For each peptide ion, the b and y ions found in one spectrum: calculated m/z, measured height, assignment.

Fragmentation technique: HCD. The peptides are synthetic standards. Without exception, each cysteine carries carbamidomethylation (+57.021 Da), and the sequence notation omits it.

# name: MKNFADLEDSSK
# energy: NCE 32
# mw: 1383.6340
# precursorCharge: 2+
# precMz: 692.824
147.113 0.100 [y1],
234.145 0.090 [y2],
260.143 0.350 [b2],
321.177 0.240 [y3],
374.186 0.280 [b3],
436.204 0.240 [y4],
521.254 0.060 [b4],
565.246 0.170 [y5],
592.291 0.040 [b5],
627.304 0.300 [y11++],
678.330 0.290 [y6],
707.318 0.040 [b6],
793.357 0.330 [y7],
864.395 0.530 [y8],
949.445 0.020 [b8],
1011.463 0.470 [y9],
1064.472 0.030 [b9],
1125.506 1.000 [y10],
1253.601 0.050 [y11]
END

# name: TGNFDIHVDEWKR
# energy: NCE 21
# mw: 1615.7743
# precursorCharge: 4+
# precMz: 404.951
159.076 0.275 [b2],
175.119 0.038 [y1],
245.150 0.363 [y3++],
273.119 0.050 [b3],
303.214 0.050 [y2],
309.672 0.062 [y4++],
323.835 0.150 [y7+++],
361.530 1.000 [y8+++],
367.185 0.038 [y5++],
399.872 0.088 [y9+++],
416.719 0.200 [y6++],
420.188 0.025 [b4],
448.895 0.488 [y10+++],
481.561 0.213 [b12+++],
485.249 0.450 [y7++],
486.909 0.450 [y11+++],
489.293 0.038 [y3],
505.916 0.725 [y12+++],
535.215 0.162 [b5],
541.791 0.325 [y8++],
564.751 0.025 [b10++],
599.304 0.688 [y9++],
618.336 0.012 [y4],
672.838 0.850 [y10++],
733.363 0.088 [y5],
832.431 0.050 [y6]
END

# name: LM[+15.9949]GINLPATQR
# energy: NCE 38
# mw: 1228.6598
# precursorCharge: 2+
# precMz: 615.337
175.119 0.140 [y1],
261.127 0.260 [b2],
286.661 0.020 [y5++],
303.178 0.040 [y2],
318.148 0.360 [b3],
404.225 0.050 [y3],
431.232 0.030 [b4],
475.262 0.060 [y4],
545.275 0.050 [b5],
572.315 1.000 [y5],
685.399 0.210 [y6],
755.412 0.020 [b7],
799.442 0.650 [y7],
912.526 0.100 [y8],
969.548 0.770 [y9]
END

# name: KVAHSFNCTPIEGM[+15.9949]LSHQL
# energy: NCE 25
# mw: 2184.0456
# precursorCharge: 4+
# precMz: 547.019
132.102 0.143 [y1],
260.160 0.071 [y2],
299.171 0.036 [y5++],
349.168 0.214 [b9+++],
372.689 0.107 [y6++],
381.519 0.036 [b10+++],
397.219 0.179 [y3],
401.200 0.214 [y7++],
419.213 0.071 [b11+++],
462.227 0.071 [b12+++],
465.721 0.071 [y8++],
472.724 0.071 [b8++],
481.235 0.143 [b13+++],
484.251 0.464 [y4],
523.248 1.000 [b9++],
530.246 0.071 [b14+++],
570.790 0.071 [y10++],
571.774 0.393 [b10++],
597.336 0.464 [y5],
628.316 0.607 [b11++],
692.838 0.322 [b12++],
721.348 0.428 [b13++],
744.371 0.107 [y6],
794.866 0.214 [b14++],
801.392 0.393 [y7],
930.435 0.357 [y8],
1045.488 0.071 [b9]
END

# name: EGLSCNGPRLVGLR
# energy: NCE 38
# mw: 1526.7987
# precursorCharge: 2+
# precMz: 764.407
175.119 1.000 [y1],
187.071 0.330 [b2],
288.203 0.060 [y2],
300.155 0.110 [b3],
345.224 0.310 [y3],
387.187 0.040 [b4],
405.769 0.120 [y7++],
434.280 0.100 [y8++],
444.293 0.220 [y4],
491.301 0.090 [y9++],
557.377 0.210 [y5],
571.317 0.090 [y10++],
614.833 0.070 [y11++],
671.375 0.040 [y12++],
699.885 0.470 [y13++],
971.436 0.060 [b9],
1183.589 0.090 [b11],
1240.610 0.120 [b12],
1353.694 0.120 [b13]
END

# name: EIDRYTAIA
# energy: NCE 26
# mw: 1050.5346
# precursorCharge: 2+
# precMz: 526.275
203.139 0.140 [y2],
243.134 0.010 [b2],
389.690 0.020 [b6++],
425.209 0.050 [b7++],
481.751 0.010 [b8++],
677.325 0.010 [b5],
778.373 0.060 [b6],
809.415 0.070 [y7],
849.410 1.000 [b7],
962.494 0.100 [b8]
END

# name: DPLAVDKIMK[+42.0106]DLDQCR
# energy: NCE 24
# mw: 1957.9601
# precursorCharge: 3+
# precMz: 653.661
175.119 0.010 [y1],
213.087 0.110 [b2],
326.171 0.210 [b3],
335.150 0.020 [y2],
346.163 0.010 [y5++],
397.208 0.200 [b4],
463.208 0.060 [y3],
488.729 0.040 [y7++],
496.277 0.060 [b5],
554.250 0.040 [y8++],
577.318 0.030 [b10++],
578.235 0.120 [y4],
611.304 0.020 [b6],
634.831 0.080 [b11++],
674.839 0.050 [y10++],
691.319 0.070 [y5],
732.353 0.270 [y11++],
739.398 0.020 [b7],
748.887 0.010 [b13++],
781.887 0.880 [y12++],
806.346 0.140 [y6],
817.405 1.000 [y13++],
852.483 0.050 [b8],
873.948 0.340 [y14++],
976.452 0.070 [y7],
983.523 0.030 [b9],
1107.492 0.060 [y8],
1220.576 0.020 [y9],
1268.656 0.020 [b11]
END

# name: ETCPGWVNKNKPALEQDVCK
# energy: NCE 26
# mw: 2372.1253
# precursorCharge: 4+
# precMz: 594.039
147.113 0.020 [y1],
231.098 0.020 [b2],
307.143 0.030 [y2],
406.212 0.040 [y3],
515.268 0.010 [y13+++],
521.239 0.050 [y4],
530.261 0.050 [y9++],
548.291 0.030 [y14+++],
594.308 1.000 [y10++],
610.317 0.030 [y15+++],
629.324 0.110 [y16+++],
649.297 0.050 [y5],
651.330 0.010 [y11++],
661.675 0.970 [y17+++],
715.019 0.150 [y18+++],
772.398 0.040 [y13++],
778.340 0.020 [y6],
821.933 0.030 [y14++],
891.424 0.010 [y7],
914.972 0.010 [y15++],
943.483 0.020 [y16++],
1059.514 0.040 [y9]
END

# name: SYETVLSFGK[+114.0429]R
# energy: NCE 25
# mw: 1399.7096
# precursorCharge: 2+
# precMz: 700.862
175.119 0.050 [y1],
251.103 0.220 [b2],
380.145 0.140 [b3],
411.235 0.020 [y6++],
417.257 0.030 [y2],
474.278 0.200 [y3],
481.193 0.170 [b4],
511.293 0.040 [y8++],
575.814 0.150 [y9++],
580.261 0.160 [b5],
621.347 0.270 [y4],
657.346 0.030 [y10++],
693.345 0.080 [b6],
708.379 0.790 [y5],
780.377 0.040 [b7],
821.463 1.000 [y6],
920.531 0.260 [y7],
1021.579 0.290 [y8],
1150.621 0.150 [y9],
1226.605 0.020 [b10]
END

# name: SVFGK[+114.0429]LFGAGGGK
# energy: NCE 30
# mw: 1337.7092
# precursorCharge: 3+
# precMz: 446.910
147.113 0.070 [y1],
187.108 0.420 [b2],
195.111 0.010 [y5++],
204.134 0.100 [y2],
261.156 0.150 [y3],
297.156 0.050 [y7++],
318.177 0.360 [y4],
334.176 0.020 [b3],
389.214 0.180 [y5],
446.236 1.000 [y6],
474.767 0.190 [y9++],
475.758 0.010 [b8++],
503.277 0.170 [y10++],
568.298 0.020 [b11++],
576.812 0.330 [y11++],
593.304 0.850 [y7],
633.336 0.030 [b5],
706.388 0.710 [y8],
746.420 0.040 [b6],
948.526 0.050 [y9],
1005.548 0.110 [y10]
END

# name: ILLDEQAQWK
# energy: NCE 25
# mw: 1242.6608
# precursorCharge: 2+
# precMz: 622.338
147.113 0.040 [y1],
227.175 0.740 [b2],
333.192 0.100 [y2],
340.259 0.070 [b3],
455.286 0.040 [b4],
461.251 0.040 [y3],
509.254 0.190 [y8++],
532.288 0.080 [y4],
565.796 0.090 [y9++],
584.329 0.020 [b5],
660.346 0.080 [y5],
712.388 0.020 [b6],
783.425 0.020 [b7],
789.389 0.130 [y6],
904.416 0.440 [y7],
911.483 0.030 [b8],
1017.500 1.000 [y8],
1097.563 0.010 [b9],
1130.584 0.120 [y9]
END

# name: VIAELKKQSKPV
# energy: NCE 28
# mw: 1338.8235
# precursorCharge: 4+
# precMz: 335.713
118.086 0.010 [y1],
213.160 0.050 [b2],
215.139 1.000 [y2],
284.197 0.020 [b3],
309.871 0.030 [y8+++],
343.234 0.030 [y3],
343.713 0.030 [y6++],
376.564 0.090 [y10+++],
407.761 0.130 [y7++],
408.255 0.060 [b11+++],
414.259 0.030 [y11+++],
430.266 0.050 [y4],
455.790 0.030 [b8++],
464.303 0.370 [y8++],
528.824 0.240 [y9++],
558.325 0.060 [y5],
564.343 0.740 [y10++],
686.420 0.150 [y6],
814.515 0.060 [y7],
927.599 0.020 [y8]
END